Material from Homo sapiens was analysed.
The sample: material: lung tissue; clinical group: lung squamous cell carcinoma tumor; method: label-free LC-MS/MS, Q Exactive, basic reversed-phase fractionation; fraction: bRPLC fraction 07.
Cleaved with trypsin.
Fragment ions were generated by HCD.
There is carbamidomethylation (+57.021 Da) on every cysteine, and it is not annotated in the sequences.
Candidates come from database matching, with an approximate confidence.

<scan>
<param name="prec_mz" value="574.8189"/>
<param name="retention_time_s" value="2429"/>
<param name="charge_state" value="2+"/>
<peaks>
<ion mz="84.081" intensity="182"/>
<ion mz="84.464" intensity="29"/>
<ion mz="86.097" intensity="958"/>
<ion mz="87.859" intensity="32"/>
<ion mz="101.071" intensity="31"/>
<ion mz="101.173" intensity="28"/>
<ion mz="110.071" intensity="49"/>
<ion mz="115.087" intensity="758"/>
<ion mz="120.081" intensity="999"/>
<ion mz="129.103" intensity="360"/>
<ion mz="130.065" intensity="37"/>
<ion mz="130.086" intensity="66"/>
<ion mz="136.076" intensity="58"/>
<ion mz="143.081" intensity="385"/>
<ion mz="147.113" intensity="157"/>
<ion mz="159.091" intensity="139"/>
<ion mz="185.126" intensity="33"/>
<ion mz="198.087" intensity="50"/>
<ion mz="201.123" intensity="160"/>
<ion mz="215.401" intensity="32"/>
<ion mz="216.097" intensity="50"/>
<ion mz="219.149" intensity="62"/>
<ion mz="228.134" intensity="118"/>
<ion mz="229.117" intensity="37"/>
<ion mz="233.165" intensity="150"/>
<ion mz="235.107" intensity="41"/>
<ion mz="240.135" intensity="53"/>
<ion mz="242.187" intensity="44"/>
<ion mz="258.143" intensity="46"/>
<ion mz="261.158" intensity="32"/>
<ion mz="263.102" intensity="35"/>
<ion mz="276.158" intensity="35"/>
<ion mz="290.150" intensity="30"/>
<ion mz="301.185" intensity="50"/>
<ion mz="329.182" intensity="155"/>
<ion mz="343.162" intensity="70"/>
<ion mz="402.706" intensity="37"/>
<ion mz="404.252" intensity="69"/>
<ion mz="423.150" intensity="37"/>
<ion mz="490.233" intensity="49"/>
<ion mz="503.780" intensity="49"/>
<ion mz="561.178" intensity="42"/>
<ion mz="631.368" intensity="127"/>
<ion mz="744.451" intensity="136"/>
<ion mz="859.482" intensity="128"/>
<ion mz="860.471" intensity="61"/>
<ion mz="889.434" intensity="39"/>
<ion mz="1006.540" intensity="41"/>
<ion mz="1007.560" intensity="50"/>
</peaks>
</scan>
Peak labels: [(147.11, "y1"), (276.16, "y2"), (404.25, "y3"), (631.37, "y5"), (744.45, "y6"), (859.48, "y7"), (1006.54, "y8"), (503.78, "y8^2"), (143.08, "b1"), (290.15, "b2"), (129.10, "y1-18"), (130.09, "y1-17"), (258.14, "y2-18"), (115.09, "a1"), (201.12, "int(DI-28)"), (228.13, "int(IN)"), (229.12, "int(DI)"), (235.11, "int(FD-28)"), (242.19, "int(LK)"), (263.10, "int(FD)"), (343.16, "int(DIN)"), (84.08, "K-17 immonium"), (86.10, "L/I immonium"), (120.08, "F immonium")]
Putative IDs:
#1 (carb)-VFDINLKEK [0.99]
Modified residues: carbamylation on the N-terminus | Chemical formula: C52H85N13O16 | Calculated mass: 1147.6237 Da | Explained intensity: 78% | Cleavages seen: 7 of 8 | Organism: Homo sapiens | Order not shown by the fragments: N5-L6